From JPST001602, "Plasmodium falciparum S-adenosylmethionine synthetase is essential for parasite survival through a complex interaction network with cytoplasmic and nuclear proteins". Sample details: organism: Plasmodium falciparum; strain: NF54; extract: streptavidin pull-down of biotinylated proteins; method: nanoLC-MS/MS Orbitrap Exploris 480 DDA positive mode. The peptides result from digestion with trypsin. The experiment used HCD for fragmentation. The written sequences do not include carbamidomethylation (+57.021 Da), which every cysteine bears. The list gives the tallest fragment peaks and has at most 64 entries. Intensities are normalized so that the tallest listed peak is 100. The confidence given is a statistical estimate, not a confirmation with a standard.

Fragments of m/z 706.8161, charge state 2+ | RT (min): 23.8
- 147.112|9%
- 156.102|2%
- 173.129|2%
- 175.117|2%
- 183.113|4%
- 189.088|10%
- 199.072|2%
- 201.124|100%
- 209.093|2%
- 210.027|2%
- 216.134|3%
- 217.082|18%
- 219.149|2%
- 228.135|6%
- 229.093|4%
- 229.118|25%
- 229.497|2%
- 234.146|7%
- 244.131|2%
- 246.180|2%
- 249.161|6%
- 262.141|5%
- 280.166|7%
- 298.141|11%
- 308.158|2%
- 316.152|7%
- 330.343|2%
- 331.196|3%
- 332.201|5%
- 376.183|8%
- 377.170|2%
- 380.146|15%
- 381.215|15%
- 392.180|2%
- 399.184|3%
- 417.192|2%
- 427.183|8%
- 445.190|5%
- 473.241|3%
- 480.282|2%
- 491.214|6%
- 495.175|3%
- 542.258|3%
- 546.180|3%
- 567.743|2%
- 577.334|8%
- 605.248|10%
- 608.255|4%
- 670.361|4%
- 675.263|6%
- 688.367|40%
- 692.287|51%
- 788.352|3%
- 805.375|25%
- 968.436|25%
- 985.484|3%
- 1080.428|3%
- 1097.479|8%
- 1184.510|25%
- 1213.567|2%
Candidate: DISEYISNDNDK - 0.99
Molecular formula: C58H89N15O26
Mass error: +5.2 ppm
Matched intensity: 70%
Backbone bonds with an ion: 10 of 11
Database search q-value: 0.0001
Neutral mass: 1411.618 Da
Order taken from the database: D1-I2
Marked peaks:
- y1, 147.112
- int(SE-CO), 189.088
- int(SE-H2O), 199.072
- a2, 201.124
- int(SE), 217.082
- b2, 229.118
- y2-H2O, 244.131
- y2, 262.141
- b3-H2O, 298.141
- b3, 316.152
- y3, 376.183
- int(SEY), 380.146
- b4-H2O, 427.183
- b4, 445.190
- y4, 491.214
- y5, 605.248
- b5, 608.255
- y6-NH3, 675.263
- y6, 692.287
- y7-NH3, 788.352
- y7, 805.375
- y8, 968.436
- y9, 1097.479
- y10, 1184.510